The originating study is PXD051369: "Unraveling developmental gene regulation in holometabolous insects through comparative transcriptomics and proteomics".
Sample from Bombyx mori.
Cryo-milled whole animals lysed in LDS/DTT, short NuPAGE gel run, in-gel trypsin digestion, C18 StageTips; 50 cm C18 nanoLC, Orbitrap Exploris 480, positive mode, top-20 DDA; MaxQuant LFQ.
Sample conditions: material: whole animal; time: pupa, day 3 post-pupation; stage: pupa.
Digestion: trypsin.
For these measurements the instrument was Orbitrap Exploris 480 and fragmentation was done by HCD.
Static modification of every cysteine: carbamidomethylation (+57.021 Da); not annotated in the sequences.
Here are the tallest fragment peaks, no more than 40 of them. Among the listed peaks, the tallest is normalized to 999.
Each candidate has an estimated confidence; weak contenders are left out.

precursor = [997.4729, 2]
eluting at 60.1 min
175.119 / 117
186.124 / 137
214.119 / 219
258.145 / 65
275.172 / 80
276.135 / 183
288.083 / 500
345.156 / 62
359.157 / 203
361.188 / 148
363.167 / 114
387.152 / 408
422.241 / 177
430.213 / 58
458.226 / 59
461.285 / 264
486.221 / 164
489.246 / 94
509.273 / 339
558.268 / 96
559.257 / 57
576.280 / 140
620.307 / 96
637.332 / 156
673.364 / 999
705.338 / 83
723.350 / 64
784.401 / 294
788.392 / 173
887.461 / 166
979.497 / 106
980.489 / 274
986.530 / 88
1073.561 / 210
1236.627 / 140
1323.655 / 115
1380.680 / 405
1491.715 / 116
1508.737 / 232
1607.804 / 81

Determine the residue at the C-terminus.
R, arginine.

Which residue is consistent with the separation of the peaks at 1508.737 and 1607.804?
The difference is 99.067, which corresponds to valine (V), residue mass 99.068.

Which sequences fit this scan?
DGDVVQGSYSVVDPDGTKR
Confidence in the match: very likely

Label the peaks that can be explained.
175.119 y1 +R; 461.285 y4 +GTK; 673.364 y6 +PD; 788.392 y7 +D; 887.461 y8 +V; 986.530 y9 +V; 1073.561 y10 +S; 1236.627 y11 +Y; 1323.655 y12 +S; 1380.680 y13 +G; 1508.737 y14 +Q; 1607.804 y15 +V; 288.083 b3 +DGD; 387.152 b4 +V; 486.221 b5 +V; 1491.715 y14-NH3; 359.157 a4; 458.226 a5

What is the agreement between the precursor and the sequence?
Computed m/z 997.4767, giving -3.8 ppm error.

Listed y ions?
y1, y4, y6, y7, y8, y9, y10, y11, y12, y13, y14 and y15.

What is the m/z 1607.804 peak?
The ion y15 gives the peak at m/z 1607.804; it corresponds to the last 15 residues (VQGSYSVVDPDGTKR), charge 1+.